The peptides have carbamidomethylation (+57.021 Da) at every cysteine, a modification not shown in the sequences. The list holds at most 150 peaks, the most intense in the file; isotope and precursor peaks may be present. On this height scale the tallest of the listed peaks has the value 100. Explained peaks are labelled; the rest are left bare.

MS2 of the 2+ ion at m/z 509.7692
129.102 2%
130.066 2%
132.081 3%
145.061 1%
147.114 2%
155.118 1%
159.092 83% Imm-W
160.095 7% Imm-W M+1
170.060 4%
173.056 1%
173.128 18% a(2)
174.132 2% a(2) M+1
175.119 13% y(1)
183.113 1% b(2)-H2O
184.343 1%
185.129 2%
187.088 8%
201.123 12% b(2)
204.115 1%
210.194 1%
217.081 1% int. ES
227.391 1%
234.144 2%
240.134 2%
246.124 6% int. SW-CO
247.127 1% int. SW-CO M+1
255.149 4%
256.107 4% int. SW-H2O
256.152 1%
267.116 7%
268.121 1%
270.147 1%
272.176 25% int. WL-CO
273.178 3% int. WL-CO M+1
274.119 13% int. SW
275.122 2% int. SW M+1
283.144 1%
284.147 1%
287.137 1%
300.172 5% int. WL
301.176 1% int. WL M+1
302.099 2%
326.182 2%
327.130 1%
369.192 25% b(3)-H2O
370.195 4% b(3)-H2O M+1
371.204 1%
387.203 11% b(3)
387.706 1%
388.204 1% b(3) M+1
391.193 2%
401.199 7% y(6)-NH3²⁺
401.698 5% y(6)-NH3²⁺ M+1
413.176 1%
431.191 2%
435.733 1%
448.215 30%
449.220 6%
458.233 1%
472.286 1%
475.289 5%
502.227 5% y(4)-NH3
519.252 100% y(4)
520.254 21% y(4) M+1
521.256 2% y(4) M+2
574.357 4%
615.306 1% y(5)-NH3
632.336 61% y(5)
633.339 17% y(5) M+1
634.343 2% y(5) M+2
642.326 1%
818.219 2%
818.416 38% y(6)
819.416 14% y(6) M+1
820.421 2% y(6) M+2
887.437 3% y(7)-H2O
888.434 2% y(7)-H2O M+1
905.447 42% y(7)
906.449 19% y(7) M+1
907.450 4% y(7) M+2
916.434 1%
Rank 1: LSWLESQR
Confidence in the match: 99%
PTMs: none; Chemical formula: C45H71N13O14; Calculated monoisotopic mass: 1017.5243 Da; Mass error: -0.5 ppm; Cleavages seen: 5 of 7; Species: Escherichia coli; Observed mass: 1017.524 Da

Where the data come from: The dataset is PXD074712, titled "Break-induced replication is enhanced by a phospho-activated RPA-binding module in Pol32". The study covers Escherichia coli and Saccharomyces cerevisiae. Sample conditions: material: recombinant Trx-Pol32 RBM (aa 248-264) fusion protein expressed in E. coli; treatment: in vitro kinase reaction with TAP-tagged Cka2. Digestion of the proteins employed trypsin. MS2 spectra: HCD, acquired on Orbitrap Exploris 480.